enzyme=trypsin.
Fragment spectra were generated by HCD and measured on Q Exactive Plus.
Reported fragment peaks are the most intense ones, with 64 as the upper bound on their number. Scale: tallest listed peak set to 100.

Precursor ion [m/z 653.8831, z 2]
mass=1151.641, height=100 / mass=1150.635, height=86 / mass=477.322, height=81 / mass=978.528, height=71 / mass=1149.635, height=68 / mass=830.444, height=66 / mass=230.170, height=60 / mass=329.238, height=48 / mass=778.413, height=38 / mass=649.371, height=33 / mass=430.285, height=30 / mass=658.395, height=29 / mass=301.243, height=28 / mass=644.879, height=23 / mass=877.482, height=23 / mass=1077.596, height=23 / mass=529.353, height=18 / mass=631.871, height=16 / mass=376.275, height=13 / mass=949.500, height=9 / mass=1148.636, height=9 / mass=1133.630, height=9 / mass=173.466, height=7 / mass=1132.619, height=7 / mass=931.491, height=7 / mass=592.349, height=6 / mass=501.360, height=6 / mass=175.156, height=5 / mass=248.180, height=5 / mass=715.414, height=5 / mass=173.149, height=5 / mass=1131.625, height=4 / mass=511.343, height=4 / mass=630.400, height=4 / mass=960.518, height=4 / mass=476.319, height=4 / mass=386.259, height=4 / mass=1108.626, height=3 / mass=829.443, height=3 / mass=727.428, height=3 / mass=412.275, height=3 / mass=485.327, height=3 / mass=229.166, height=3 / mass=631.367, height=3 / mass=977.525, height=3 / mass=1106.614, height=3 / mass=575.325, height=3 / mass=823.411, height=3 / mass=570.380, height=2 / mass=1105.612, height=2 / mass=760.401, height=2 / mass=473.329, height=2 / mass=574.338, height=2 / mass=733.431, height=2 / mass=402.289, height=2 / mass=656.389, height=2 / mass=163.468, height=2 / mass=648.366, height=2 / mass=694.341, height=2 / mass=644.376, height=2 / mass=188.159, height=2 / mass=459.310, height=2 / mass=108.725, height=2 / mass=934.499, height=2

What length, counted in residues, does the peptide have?
The peptide is 8 residues long.

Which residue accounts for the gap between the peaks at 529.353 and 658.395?
The observed gap, 129.042, agrees with the residue mass of glutamate (E), 129.043.

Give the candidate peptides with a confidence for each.
(tmt)-VTVEGDTK(tmt)
Conf.: 0.99

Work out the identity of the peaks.
230.17 → whole tag
301.24 → a1
329.24 → b1
376.28 → y1
402.29 → a2
412.28 → b2-H2O
430.29 → b2
459.31 → y2-H2O
477.32 → y2
501.36 → a3
511.34 → b3-H2O
529.35 → b3
574.34 → y3-H2O
575.33 → y3-NH3
592.35 → y3
630.40 → a4
644.88 → precursor-H2O^2
649.37 → y4
658.40 → b4
715.41 → b5
760.40 → y5-H2O
778.41 → y5
830.44 → b6
877.48 → y6
931.49 → b7
960.52 → y7-H2O
978.53 → y7

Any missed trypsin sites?
None.

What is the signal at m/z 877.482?
At m/z 877.482: y6, corresponding to the last 6 residues (VEGDTK), charge 1+.

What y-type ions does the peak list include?
y1, y2, y3, y4, y5, y6 and y7.

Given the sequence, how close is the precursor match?
Theory gives m/z 653.8846; the error is then -2.2 ppm.